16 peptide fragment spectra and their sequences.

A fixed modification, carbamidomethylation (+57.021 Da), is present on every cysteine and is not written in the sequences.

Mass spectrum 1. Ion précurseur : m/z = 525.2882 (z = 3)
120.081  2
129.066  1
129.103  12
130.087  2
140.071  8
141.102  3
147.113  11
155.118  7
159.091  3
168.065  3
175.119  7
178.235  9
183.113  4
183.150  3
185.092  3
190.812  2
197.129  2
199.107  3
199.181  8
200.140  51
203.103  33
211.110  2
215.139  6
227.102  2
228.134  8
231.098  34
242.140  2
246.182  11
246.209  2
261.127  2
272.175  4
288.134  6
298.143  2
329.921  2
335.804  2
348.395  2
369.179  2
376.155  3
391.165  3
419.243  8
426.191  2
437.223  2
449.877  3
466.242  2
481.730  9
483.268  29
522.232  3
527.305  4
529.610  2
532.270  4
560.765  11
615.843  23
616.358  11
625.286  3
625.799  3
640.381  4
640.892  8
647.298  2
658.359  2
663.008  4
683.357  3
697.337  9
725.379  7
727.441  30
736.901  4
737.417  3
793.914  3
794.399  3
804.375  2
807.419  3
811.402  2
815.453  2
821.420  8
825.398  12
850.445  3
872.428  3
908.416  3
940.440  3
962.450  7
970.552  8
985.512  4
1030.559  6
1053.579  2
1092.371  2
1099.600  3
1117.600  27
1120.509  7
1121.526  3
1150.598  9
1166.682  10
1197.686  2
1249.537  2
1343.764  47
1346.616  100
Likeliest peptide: TEIIM[+15.9949]DKPEAAIVK
Probability: 99%
Precursor mass error: -0.3 ppm; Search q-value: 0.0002; From protein: Hemolin (LOC113500009, A0A7E5W7H7); Location: 258-271
Marked peaks: 1343.764 = y12 | 231.098 = b2 | 203.103 = a2 | 727.441 = y7 | 1117.600 = y10 | 615.843 = y11^2 | 129.103 = y1-H2O | 147.113 = y1 | 246.182 = y2 | 1166.682 = y11-CH4SO | 970.552 = y9 | 736.901 = y13^2 | 391.165 = int. M[+15.9949]DK | 376.155 = int. IM[+15.9949]D | 369.179 = int. PEAA | 298.143 = int. PEA | 130.087 = y1-NH3

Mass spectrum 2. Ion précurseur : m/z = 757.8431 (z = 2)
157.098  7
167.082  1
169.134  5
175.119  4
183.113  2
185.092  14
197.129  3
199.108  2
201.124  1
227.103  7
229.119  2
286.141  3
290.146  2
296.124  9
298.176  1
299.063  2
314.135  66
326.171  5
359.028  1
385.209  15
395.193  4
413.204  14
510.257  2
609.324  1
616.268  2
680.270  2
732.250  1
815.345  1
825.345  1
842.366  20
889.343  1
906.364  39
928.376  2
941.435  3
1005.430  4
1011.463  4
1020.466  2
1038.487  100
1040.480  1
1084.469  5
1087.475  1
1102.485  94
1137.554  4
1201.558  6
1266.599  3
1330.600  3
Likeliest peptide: SPEVPVPEM[+15.9949]NEDR
Probability: 99%
Precursor mass error: -0.1 ppm; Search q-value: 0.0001; From protein: La protein homolog (LOC113506909, A0A7E5WXI8); Location: 106-118
Marked peaks: 1038.487 = y9-CH4SO | 1102.485 = y9 | 314.135 = b3 | 906.364 = y7 | 842.366 = y7-CH4SO | 385.209 = a4 | 413.204 = b4 | 185.092 = b2 | 296.124 = b3-H2O | 227.103 = int. PE | 157.098 = a2 | 1201.558 = y10 | 1084.469 = y9-H2O | 169.134 = int. VP-CO | 326.171 = int. PEV | 1137.554 = y10-CH4SO | 1005.430 = y8 | 175.119 = y1 | 395.193 = b4-H2O | 941.435 = y8-CH4SO | 197.129 = int. VP | 1330.600 = y11 | 286.141 = a3 | 1266.599 = y11-CH4SO | 510.257 = b5 | 616.268 = y5-CH4SO | 290.146 = y2 | 229.119 = int. EV | 199.108 = int. PE-CO | 680.270 = y5 | 889.343 = y7-NH3 | 609.324 = b6 | 167.082 = b2-H2O | 201.124 = int. EV-CO | 732.250 = int. PEM[+15.9949]NED

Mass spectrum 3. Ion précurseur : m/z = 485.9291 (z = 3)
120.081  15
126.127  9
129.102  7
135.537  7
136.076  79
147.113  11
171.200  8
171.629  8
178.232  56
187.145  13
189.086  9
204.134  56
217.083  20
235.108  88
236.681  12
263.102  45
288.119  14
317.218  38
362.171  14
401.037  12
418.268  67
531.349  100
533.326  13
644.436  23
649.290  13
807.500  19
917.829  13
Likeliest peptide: DFVSEAYLLTLGK
Probability: 99%
Precursor mass error: -0.2 ppm; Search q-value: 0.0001
Marked peaks: 531.349 = y5 | 235.108 = a2 | 136.076 = imm. Y | 418.268 = y4 | 204.134 = y2 | 263.102 = b2 | 317.218 = y3 | 644.436 = y6 | 217.083 = int. SE | 807.500 = y7 | 120.081 = imm. F | 288.119 = int. SEA | 362.171 = b3 | 649.290 = b6 | 147.113 = y1 | 189.086 = int. SE-CO | 129.102 = y1-H2O

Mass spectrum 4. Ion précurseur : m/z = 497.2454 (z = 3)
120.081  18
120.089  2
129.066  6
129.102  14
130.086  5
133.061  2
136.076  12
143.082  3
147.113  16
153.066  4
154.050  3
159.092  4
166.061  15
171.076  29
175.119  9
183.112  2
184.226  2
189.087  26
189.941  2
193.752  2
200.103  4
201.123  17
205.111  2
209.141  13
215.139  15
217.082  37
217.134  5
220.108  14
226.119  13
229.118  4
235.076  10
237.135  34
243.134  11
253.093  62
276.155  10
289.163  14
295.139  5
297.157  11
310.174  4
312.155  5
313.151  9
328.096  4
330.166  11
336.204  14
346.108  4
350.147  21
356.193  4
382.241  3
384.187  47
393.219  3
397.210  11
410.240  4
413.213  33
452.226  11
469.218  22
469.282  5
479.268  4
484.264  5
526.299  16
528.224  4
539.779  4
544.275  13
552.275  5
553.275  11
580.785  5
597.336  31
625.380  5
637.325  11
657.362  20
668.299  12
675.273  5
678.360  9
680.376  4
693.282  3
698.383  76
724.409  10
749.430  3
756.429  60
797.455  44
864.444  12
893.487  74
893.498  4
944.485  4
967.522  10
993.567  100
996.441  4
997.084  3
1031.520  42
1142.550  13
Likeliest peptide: TDLESM[+15.9949]VTALHEK
Probability: 99%
Precursor mass error: +0.9 ppm; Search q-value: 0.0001; From protein: Caspase Dronc (LOC113504482, A0A2H4WW93); Location: 20-32
Marked peaks: 698.383 = y6 | 797.455 = y7 | 1031.520 = y9 | 217.082 = b2 | 413.213 = y3 | 597.336 = y5 | 189.087 = a2 | 147.113 = y1 | 526.299 = y4 | 129.102 = y1-H2O | 1142.550 = y10-H2O | 637.325 = y11^2 | 330.166 = b3 | 276.155 = y2 | 967.522 = y9-CH4SO | 675.273 = b6-H2O | 580.785 = y10^2 | 130.086 = y1-NH3 | 312.155 = b3-H2O | 680.376 = y6-H2O | 944.485 = y8 | 693.282 = b6

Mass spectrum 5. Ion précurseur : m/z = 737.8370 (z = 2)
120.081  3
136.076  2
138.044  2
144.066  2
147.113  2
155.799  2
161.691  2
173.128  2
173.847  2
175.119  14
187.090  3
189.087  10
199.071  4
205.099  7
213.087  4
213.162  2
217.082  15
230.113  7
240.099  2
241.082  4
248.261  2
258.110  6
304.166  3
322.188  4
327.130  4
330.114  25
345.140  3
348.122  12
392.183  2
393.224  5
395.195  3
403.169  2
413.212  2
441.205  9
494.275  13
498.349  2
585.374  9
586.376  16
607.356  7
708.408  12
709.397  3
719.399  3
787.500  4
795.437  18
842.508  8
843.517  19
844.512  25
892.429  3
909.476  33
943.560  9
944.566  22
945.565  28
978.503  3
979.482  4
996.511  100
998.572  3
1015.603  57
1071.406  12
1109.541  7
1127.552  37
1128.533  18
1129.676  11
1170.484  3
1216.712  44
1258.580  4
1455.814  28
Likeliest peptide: DTMMSNSTLTAFR
Probability: 99%
Precursor mass error: +0.2 ppm; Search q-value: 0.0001; From protein: TNF receptor-associated factor 6-like (LOC113507105, A0A7E5X001); Location: 363-375
Marked peaks: 996.511 = y9 | 1127.552 = y10 | 909.476 = y8 | 330.114 = b3-H2O | 795.437 = y7 | 217.082 = b2 | 175.119 = y1 | 494.275 = y4 | 708.408 = y6 | 348.122 = b3 | 189.087 = a2 | 607.356 = y5 | 1109.541 = y10-H2O | 393.224 = y3 | 979.482 = y9-NH3 | 322.188 = y2 | 199.071 = b2-H2O | 978.503 = y9-H2O | 120.081 = imm. F

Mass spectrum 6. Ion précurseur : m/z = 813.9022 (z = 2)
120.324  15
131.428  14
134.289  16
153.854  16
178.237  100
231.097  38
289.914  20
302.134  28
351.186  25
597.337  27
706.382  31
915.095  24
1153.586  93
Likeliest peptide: TEAATPATTADGPAQPK
Probability: 90%
Precursor mass error: +0.1 ppm; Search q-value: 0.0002; From protein: Neurofilament heavy polypeptide-like isoform X1 (LOC113505738, A0A7E5WU28); Location: 201-217
Marked peaks: 1153.586 = y12 | 231.097 = b2 | 302.134 = b3 | 597.337 = y6

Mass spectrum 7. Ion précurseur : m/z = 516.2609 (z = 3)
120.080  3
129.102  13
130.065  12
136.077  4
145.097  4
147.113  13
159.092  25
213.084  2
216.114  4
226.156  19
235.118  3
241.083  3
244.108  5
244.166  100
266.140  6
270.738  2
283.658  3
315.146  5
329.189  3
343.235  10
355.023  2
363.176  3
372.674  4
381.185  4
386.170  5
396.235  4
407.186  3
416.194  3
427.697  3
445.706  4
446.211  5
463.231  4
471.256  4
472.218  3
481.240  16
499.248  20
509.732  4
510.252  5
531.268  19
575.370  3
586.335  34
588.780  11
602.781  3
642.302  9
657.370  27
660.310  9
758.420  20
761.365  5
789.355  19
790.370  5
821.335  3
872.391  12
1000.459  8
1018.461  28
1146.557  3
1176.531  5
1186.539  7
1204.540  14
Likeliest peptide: RKMDEETAGWVPK
Probability: 99%
Precursor mass error: -0.1 ppm; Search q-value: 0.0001; From protein: Protein FAM177A1 (LOC113495653, A0A7E5VPP3); Location: 103-115
Marked peaks: 244.166 = y2 | 586.335 = y5 | 1018.461 = b9 | 657.370 = y6 | 159.092 = imm. W | 758.420 = y7 | 226.156 = y2-H2O | 531.268 = b4 | 789.355 = b6 | 1204.540 = b10 | 129.102 = y1-H2O | 147.113 = y1 | 872.391 = b7-H2O | 343.235 = y3 | 642.302 = b5-H2O | 660.310 = b5 | 1000.459 = b9-H2O | 1186.539 = b10-H2O | 266.140 = b4^2 | 510.252 = precursor-H2O^3 | 761.365 = a6 | 386.170 = b6-H2O^2 | 315.146 = int. AGW | 244.108 = int. GW | 446.211 = b7^2 M+1 | 445.706 = b7^2 | 216.114 = int. GW-CO | 509.732 = b9^2 | 472.218 = b8-H2O^2 | 416.194 = int. TAGW | 602.781 = b10^2 | 329.189 = y6^2

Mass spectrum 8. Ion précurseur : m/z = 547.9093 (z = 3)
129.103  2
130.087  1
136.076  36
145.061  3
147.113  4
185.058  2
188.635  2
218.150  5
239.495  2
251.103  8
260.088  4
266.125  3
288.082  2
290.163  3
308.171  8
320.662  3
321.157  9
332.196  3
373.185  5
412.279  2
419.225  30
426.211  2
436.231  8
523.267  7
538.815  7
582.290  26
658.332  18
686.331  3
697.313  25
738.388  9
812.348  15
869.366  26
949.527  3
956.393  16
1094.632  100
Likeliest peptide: GLHQSYSGDDYSNAK
Probability: 99%
Precursor mass error: -0.4 ppm; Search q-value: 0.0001; From protein: DNA primase large subunit (LOC113501495, A0A7E5WDG2); Location: 260-274
Marked peaks: 136.076 = imm. Y | 419.225 = y4 | 582.290 = y5 | 869.366 = y8 | 697.313 = y6 | 658.332 = a6 | 956.393 = y9 | 812.348 = y7 | 436.231 = b4 | 308.171 = b3 | 251.103 = int. SY | 523.267 = b5 | 218.150 = y2 | 147.113 = y1 | 260.088 = int. SGD | 290.163 = b3-H2O | 145.061 = int. SG | 332.196 = y3 | 266.125 = int. HQ | 686.331 = b6 | 129.103 = y1-H2O | 288.082 = int. GDD | 130.087 = y1-NH3

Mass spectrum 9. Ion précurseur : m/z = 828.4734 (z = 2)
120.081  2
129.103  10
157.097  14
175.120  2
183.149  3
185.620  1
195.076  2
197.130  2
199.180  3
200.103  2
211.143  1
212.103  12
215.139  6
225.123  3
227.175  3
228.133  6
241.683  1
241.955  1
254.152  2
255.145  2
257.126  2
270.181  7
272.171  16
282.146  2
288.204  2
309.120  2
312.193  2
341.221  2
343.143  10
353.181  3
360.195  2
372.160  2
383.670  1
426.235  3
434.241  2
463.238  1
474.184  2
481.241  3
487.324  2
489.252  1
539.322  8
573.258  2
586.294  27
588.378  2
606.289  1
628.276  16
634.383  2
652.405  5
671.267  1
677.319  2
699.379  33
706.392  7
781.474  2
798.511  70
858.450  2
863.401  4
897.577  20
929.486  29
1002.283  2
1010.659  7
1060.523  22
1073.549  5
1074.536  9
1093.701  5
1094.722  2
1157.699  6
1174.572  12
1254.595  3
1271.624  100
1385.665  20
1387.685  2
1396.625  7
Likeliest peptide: ELGAQM[+15.9949]LVPLTNLLK
Probability: 90%
Precursor mass error: -0.3 ppm; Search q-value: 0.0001; From protein: Armadillo repeat-containing protein 6 homolog isoform X1 (LOC113499232, A0A7E5W454); Location: 245-259
Marked peaks: 798.511 = y7 | 897.577 = y8 | 628.276 = b6-H2O | 129.103 = y1-H2O | 539.322 = int. PLTNL | 1010.659 = y9 | 1157.699 = y10 | 215.139 = a2 | 1093.701 = y10-CH4SO | 652.405 = int. PLTNLL | 481.241 = b5-H2O | 225.123 = b2-H2O | 426.235 = int. PLTN | 353.181 = b4-H2O | 588.378 = y5 | 341.221 = int. NLL | 634.383 = y11-H2O^2 | 282.146 = b3-H2O | 781.474 = y7-NH3 | 360.195 = int. M[+15.9949]LV | 487.324 = y4 | 312.193 = int. PLT | 858.450 = b8 | 257.126 = int. GAQ

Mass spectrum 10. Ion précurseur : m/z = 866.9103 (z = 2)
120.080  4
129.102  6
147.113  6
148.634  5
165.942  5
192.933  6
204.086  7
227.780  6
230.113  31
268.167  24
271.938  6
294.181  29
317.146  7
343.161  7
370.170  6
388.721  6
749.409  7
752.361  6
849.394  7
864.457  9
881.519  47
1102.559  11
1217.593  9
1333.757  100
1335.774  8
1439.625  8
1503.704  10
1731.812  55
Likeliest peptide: TQSAQDTHDLDNLFK
Probability: 99%
Precursor mass error: -0.2 ppm; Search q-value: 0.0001; From protein: Secernin-3 (LOC113495543, A0A7E5VP53); Location: 374-388
Marked peaks: 230.113 = b2 | 294.181 = y2 | 1102.559 = y9 | 1503.704 = y13 | 864.457 = y7 | 1217.593 = y10 | 1439.625 = b13 | 749.409 = y6 | 317.146 = b3 | 343.161 = int. LDN | 129.102 = y1-H2O | 752.361 = y13^2 | 370.170 = b4-H2O | 147.113 = y1 | 120.080 = imm. F

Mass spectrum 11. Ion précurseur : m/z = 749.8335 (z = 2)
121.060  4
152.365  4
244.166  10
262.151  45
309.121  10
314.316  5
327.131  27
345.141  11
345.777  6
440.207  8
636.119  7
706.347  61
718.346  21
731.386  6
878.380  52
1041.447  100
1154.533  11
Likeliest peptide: ENTLYCANVGDSR
Probability: 90%
Precursor mass error: +0.4 ppm; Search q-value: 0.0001; From protein: protein-serine/threonine phosphatase (LOC113499805, A0A7E5W6J7); Location: 137-149
Marked peaks: 1041.447 = y9 | 878.380 = y8 | 262.151 = y2 | 327.131 = b3-H2O | 718.346 = y7 | 1154.533 = y10 | 345.141 = b3 | 440.207 = b4-H2O

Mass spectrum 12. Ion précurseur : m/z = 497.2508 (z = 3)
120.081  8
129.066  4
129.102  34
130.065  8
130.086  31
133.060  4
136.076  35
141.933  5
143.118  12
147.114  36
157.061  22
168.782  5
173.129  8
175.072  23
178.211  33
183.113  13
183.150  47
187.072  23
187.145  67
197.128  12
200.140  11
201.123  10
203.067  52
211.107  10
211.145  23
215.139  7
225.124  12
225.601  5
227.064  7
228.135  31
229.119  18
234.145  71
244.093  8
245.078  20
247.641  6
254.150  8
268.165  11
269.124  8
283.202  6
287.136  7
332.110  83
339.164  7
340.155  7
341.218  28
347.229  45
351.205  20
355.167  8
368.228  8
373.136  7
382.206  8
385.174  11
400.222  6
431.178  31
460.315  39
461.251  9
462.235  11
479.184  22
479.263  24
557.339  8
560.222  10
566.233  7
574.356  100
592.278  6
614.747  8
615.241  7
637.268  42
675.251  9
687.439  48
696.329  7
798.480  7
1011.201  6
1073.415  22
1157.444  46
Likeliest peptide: SDEVEDQLNLLSK
Probability: 99%
Precursor mass error: -0.1 ppm; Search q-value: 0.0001
Marked peaks: 574.356 = y5 | 332.110 = b3 | 234.145 = y2 | 203.067 = b2 | 687.439 = y6 | 347.229 = y3 | 460.315 = y4 | 147.114 = y1 | 129.102 = y1-H2O | 431.178 = b4 | 130.086 = y1-NH3 | 228.135 = int. LN | 341.218 = int. LNL | 175.072 = a2 | 245.078 = int. DE | 229.119 = int. EV | 183.113 = int. LS-H2O | 200.140 = int. LN-CO | 560.222 = b5 | 211.107 = int. EV-H2O | 201.123 = int. LS | 675.251 = b6 | 173.129 = int. LS-CO | 244.093 = int. DQ | 557.339 = y5-NH3 | 798.480 = y7-NH3 | 373.136 = int. EDQ

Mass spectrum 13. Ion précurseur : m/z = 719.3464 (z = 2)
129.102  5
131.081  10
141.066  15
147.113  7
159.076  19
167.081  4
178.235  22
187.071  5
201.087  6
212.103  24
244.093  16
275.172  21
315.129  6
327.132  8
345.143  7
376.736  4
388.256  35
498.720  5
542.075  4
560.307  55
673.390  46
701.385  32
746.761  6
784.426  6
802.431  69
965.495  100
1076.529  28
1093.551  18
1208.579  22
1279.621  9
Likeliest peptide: GTADQYELGDLGAK
Probability: 99%
Precursor mass error: -0.1 ppm; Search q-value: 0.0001
Marked peaks: 965.495 = y9 | 802.431 = y8 | 560.307 = y6 | 673.390 = y7 | 388.256 = y4 | 1076.529 = y10-NH3 | 212.103 = b3-H2O | 1208.579 = y11 | 275.172 = y3 | 159.076 = b2 | 1093.551 = y10 | 244.093 = int. DQ | 141.066 = b2-H2O | 131.081 = a2 | 1279.621 = y12 | 327.132 = b4-H2O | 147.113 = y1 | 345.143 = b4 | 784.426 = y8-H2O | 315.129 = int. ADQ | 129.102 = y1-H2O | 187.071 = int. AD

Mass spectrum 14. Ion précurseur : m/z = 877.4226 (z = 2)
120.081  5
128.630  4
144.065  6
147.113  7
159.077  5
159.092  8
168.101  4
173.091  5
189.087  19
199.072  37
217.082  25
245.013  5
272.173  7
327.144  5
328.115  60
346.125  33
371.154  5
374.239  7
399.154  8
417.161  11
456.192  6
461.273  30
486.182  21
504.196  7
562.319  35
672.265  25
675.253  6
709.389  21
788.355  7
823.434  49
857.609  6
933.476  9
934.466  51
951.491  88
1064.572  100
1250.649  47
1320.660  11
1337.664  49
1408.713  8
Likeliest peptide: DTEASWIQNFTSNLK
Probability: 99%
Precursor mass error: -0.7 ppm; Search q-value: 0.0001; From protein: BRISC and BRCA1-A complex member 1-like (LOC113500464, A0A7E5W8V4); Location: 114-128
Marked peaks: 1064.572 = y9 | 951.491 = y8 | 328.115 = b3-H2O | 934.466 = y8-NH3 | 823.434 = y7 | 1337.664 = y11 | 1250.649 = y10 | 199.072 = b2-H2O | 562.319 = y5 | 346.125 = b3 | 461.273 = y4 | 217.082 = b2 | 672.265 = b6-H2O | 709.389 = y6 | 486.182 = b5-H2O | 189.087 = a2 | 417.161 = b4 | 1320.660 = y11-NH3 | 933.476 = y8-H2O | 399.154 = b4-H2O | 159.092 = imm. W | 1408.713 = y12 | 504.196 = b5 | 147.113 = y1 | 374.239 = y3 | 159.077 = int. AS | 120.081 = imm. F

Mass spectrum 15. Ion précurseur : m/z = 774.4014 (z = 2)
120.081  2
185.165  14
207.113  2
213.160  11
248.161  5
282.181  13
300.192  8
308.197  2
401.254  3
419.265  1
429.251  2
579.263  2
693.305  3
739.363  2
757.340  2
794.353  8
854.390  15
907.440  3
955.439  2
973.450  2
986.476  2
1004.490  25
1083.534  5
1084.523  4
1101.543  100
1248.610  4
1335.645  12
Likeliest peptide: VISFPPITNSEDTK
Probability: 99%
Precursor mass error: +0.2 ppm; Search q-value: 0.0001
Marked peaks: 1101.543 = y10 | 1004.490 = y9 | 185.165 = a2 | 282.181 = b3-H2O | 1335.645 = y12 | 213.160 = b2 | 300.192 = b3 | 794.353 = y7 | 1083.534 = y10-H2O | 248.161 = y2 | 1084.523 = y10-NH3 | 1248.610 = y11 | 693.305 = y6 | 907.440 = y8 | 429.251 = b4-H2O | 579.263 = y5 | 986.476 = y9-H2O | 308.197 = int. PPI | 120.081 = imm. F

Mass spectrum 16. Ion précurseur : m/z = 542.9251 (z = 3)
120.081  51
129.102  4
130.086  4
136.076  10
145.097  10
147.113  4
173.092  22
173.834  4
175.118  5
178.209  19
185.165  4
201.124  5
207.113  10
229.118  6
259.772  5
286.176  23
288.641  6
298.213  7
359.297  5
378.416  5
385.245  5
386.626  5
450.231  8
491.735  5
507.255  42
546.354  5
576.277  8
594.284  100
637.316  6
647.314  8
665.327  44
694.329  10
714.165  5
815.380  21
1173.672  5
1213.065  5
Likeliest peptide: TALVEADDFASGTSSR
Probability: 99%
Precursor mass error: +0.1 ppm; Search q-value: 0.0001
Marked peaks: 594.284 = y6 | 120.081 = imm. F | 665.327 = y7 | 507.255 = y5 | 286.176 = b3 | 173.092 = b2 | 815.380 = b8 | 145.097 = a2 | 450.231 = y4 | 576.277 = y6-H2O | 647.314 = y7-H2O | 288.641 = y6-H2O^2 | 229.118 = int. VE | 385.245 = b4 | 175.118 = y1 | 201.124 = int. VE-CO

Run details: Organisms in this study: Spodoptera frugiperda and Trichoplusia ni. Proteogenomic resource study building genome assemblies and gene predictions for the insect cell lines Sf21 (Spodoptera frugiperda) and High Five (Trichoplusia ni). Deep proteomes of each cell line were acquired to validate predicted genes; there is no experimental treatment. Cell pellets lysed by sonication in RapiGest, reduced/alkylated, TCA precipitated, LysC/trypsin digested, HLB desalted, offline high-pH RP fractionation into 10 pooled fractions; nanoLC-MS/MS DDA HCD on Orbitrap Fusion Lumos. Enzyme: trypsin. Charge deconvolution was applied to those fragments whose charge was readable.